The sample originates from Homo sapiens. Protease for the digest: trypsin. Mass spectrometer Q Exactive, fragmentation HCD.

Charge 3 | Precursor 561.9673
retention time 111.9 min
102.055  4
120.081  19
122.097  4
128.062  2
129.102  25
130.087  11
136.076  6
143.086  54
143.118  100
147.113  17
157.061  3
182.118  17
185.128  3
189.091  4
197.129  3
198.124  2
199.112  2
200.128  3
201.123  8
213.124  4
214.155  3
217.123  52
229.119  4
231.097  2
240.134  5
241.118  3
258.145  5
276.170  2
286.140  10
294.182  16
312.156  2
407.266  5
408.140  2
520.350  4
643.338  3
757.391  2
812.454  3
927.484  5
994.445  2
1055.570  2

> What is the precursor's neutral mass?
Applying (m/z − 1.00728) × 3 yields 1682.880 Da.

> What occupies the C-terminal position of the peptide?
Lysine (K).

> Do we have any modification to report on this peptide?
Yes: carbamidomethylation on the N-terminus.

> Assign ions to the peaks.
147.113 y1 +K, 294.182 y2 +F, 407.266 y3 +L, 520.350 y4 +I, 812.454 y6 +YE, 927.484 y7 +D, 1055.570 y8 +K, 643.338 y10^2+ +TE, 757.391 y12^2+ +DL, 286.140 b2 +(+57.02)-LD, 129.102 y1-H2O, 130.087 y1-NH3, 276.170 y2-H2O, 143.118 a1, 258.145 a2, 201.123 internal DL-CO, 229.119 internal DL, 231.097 internal TE, 408.140 internal DYE, 102.055 imm. E, 120.081 imm. F, 136.076 imm. Y

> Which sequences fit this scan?
(+57.02)-LDLTEKDYEILFK (0.90)

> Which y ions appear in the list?
y1, y2, y3, y4, y6, y7, y8, y10 and y12.

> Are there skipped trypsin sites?
The number of missed sites is 1: after K6.

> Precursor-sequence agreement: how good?
Calculated m/z: 561.9662; error: +2.0 ppm.

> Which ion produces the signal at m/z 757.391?
m/z 757.391 is identified as y12^2+, representing the last 12 residues (DLTEKDYEILFK), charge 2+.